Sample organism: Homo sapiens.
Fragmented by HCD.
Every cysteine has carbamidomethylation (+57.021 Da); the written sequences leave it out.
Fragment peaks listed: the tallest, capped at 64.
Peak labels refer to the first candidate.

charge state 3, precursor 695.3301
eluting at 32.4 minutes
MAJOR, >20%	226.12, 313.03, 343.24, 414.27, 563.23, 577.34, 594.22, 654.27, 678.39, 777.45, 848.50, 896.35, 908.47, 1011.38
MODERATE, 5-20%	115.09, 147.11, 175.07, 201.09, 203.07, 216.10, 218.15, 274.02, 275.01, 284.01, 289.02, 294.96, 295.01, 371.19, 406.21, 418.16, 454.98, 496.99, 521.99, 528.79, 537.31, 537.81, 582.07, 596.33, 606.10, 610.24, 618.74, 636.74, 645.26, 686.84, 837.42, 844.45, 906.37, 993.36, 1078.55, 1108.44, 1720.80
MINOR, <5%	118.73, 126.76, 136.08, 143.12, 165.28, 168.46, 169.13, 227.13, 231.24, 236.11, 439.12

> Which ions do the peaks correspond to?
147.11 = y1 | 343.24 = y3 | 414.27 = y4 | 577.34 = y5 | 678.39 = y6 | 777.45 = y7 | 848.50 = y8 | 537.31 = y10++ | 203.07 = b2 | 418.16 = b4 | 896.35 = b8 | 1011.38 = b9 | 1108.44 = b10 | 618.74 = b11++ | 654.27 = b12++ | 528.79 = y10-NH3++ | 993.36 = b9-H2O | 610.24 = b11-NH3++ | 645.26 = b12-H2O++ | 175.07 = a2 | 216.10 = int. SQ | 226.12 = int. PQ | 594.22 = int. PHDED | 136.08 = Imm-Y | 227.13 = int. PQ isotope

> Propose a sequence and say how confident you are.
DSQSPHDEDPQAVTYAPVK
Reliability: very strong, 99%

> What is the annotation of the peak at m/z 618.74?
The peak at m/z 618.74 is b11++: the first 11 residues (DSQSPHDEDPQ), charge 2+.

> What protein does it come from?
Leukocyte immunoglobulin-like receptor subfamily B member 3 (LILRB3, O75022), residues 529 to 547.

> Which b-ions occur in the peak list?
b2, b4, b8, b9, b10, b11 and b12.